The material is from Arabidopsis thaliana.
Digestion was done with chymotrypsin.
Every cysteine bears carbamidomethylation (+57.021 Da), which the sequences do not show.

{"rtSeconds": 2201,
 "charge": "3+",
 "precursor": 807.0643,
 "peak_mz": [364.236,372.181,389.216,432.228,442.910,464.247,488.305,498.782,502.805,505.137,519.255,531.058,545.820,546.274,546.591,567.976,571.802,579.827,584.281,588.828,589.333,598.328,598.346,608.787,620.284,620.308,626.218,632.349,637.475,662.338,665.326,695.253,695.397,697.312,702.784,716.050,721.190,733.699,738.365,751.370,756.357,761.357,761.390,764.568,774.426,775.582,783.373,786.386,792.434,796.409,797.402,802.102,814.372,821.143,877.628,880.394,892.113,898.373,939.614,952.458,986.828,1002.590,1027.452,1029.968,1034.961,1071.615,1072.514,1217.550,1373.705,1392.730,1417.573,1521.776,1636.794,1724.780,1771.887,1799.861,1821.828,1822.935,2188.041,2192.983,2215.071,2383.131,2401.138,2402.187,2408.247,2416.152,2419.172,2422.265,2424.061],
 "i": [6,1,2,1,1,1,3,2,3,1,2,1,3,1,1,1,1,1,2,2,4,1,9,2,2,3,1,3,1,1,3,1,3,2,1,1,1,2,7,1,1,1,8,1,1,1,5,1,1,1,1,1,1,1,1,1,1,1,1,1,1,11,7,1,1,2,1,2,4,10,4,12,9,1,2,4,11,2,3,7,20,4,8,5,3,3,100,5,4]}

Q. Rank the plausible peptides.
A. LIHPHPPPISSSEEDYTDKAW (0.99)

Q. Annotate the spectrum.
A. 2419.172 p, 2215.071 b20, 1521.776 b14, 1821.828 y16, 1002.590 b9, 1392.730 b13, 1636.794 b15, 598.346 b5, 761.390 b14++, 2192.983 y19, 1027.452 y8, 364.236 b3, 783.373 y6, 1799.861 b16, 1417.573 y12, 620.308 y5, 632.349 b12++, 695.397 b6, 1071.615 b10-H2O, 519.255 y4, 588.828 b11++, 579.827 b11-H2O++, 1072.514 b19++, 880.394 y7-H2O, 1724.780 y15, 774.426 b7-H2O, 814.372 y14++, 372.181 internal HPH

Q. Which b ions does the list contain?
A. b3, b5, b6, b9, b11, b12, b13, b14, b15, b16, b19 and b20.

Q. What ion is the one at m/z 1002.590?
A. Peak at m/z 1002.590, assigned b9: the first 9 residues (LIHPHPPPI), charge 1+.